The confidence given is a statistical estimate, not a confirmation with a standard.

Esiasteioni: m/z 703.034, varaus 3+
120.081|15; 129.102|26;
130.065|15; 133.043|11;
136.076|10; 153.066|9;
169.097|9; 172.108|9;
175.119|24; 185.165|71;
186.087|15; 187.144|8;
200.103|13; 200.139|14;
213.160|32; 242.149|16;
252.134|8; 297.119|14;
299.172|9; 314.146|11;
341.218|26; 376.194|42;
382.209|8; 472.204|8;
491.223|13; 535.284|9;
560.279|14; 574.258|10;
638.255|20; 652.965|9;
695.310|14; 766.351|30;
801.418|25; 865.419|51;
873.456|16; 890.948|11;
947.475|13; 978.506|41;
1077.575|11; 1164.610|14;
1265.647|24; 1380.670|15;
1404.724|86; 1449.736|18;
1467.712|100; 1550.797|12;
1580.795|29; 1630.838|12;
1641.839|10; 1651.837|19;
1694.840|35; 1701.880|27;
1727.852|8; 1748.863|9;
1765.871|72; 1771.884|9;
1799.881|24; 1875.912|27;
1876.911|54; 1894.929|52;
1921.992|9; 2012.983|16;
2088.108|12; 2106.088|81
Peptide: VLQANISDTSVIVKM[Oxidation]DNSR at M+1
ID confidence: 99%
Mods: oxidation on M15 | Chemical formula: C87H152N26O32S | Calculated mass: 2105.0787 Da | Intensity explained: 66% | Bond coverage: 16 of 18 | Precursor neutral mass: 2106.080 Da (M+1 peak)
Interpreted peaks: y(13)+ (1467.712); precursor+ (2106.088); y(16)+ (1765.871); a(2)+ (185.165); y(17)-NH3+ (1876.911); y(7)+ (865.419); y(3)+ (376.194); y(8)+ (978.506); y(15)+ (1694.840); b(2)+ (213.160); y(6)+ (766.351); y(14)+ (1580.795); y(17)-H2O+ (1875.912); y(16)-CH4SO+ (1701.880); b(3)+ (341.218); y(7)-CH4SO+ (801.418); y(1)+ (175.119); y(11)+ (1265.647); y(5)+ (638.255); LQ internal (242.149); y(12)+ (1380.670); AN internal (186.087); y(10)+ (1164.610); QA internal (200.103); y(4)+ (491.223); y(17)++ (947.475); y(15)-CH4SO+ (1630.838); QAN internal (314.146); y(9)+ (1077.575); y(5)-CH4SO+ (574.258); y(16)-NH3+ (1748.863); QA-CO internal (172.108); ANI internal (299.172)

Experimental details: Sample source (organism): Homo sapiens. Recorded for this sample: strain: HEK293T; material: cell lysate pulldown; extract: neutravidin affinity pulldown. The peptides result from digestion with trypsin. MS used: Orbitrap Exploris 480. Charge deconvolution was applied to those fragments whose charge was readable.